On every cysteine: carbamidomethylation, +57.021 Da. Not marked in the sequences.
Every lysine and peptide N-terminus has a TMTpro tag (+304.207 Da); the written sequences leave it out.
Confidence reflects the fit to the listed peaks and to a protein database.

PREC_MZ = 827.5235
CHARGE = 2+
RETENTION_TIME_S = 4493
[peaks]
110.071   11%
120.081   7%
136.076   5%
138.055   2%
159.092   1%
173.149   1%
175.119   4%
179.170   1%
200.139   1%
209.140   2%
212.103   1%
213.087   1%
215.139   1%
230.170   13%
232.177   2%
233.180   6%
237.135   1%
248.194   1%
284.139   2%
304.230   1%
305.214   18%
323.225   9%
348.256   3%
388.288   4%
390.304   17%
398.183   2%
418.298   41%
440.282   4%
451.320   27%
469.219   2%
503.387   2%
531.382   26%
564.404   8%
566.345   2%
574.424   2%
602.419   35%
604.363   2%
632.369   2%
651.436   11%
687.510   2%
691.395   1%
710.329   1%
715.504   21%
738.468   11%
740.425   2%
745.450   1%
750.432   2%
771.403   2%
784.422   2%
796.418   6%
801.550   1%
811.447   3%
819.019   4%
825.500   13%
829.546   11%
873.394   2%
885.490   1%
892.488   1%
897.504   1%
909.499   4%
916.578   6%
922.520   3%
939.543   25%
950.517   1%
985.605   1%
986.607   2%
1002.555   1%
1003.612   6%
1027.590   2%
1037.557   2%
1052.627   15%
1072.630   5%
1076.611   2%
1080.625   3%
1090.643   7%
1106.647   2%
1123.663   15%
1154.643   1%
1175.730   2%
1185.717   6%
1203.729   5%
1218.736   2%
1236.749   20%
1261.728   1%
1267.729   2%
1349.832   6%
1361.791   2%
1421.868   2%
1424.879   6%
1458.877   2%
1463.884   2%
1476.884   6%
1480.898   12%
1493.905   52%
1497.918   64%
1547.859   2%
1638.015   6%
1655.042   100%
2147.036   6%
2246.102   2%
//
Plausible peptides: {"ILAINSSSLK": "99%"}
Mods: only the fixed ones
Calculated mass: 1653.0322 Da
Share of listed intensity explained: 47%
Bonds covered: 9 of 9
Species: Rattus norvegicus
Observed mass: 1653.032 Da
Fragment annotation:
451.320  y1
564.404  y2
651.436  y3
738.468  y4
825.500  y5
939.543  y6
1052.627  y7
1123.663  y8
1236.749  y9
418.298  b1
531.382  b2
602.419  b3
715.504  b4
829.546  b5
916.578  b6
1003.612  b7
1090.643  b8
1203.729  b9
922.520  y6-17
1106.647  y8-17
1218.736  y9-18
985.605  b7-18
1072.630  b8-18
1185.717  b9-18
390.304  a1
503.387  a2
574.424  a3
687.510  a4
801.550  a5
1175.730  a9
305.214  tag ion

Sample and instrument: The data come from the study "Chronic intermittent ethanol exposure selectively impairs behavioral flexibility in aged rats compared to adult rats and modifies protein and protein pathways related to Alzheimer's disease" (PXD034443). Species of origin: Rattus norvegicus. Experimental condition: material: hippocampus; time: young adult (8 weeks old at start); tmt mix: ethanol gavage and water gavage rats; fraction: 22. Peptides were generated by digestion with trypsin. Run on Q Exactive HF.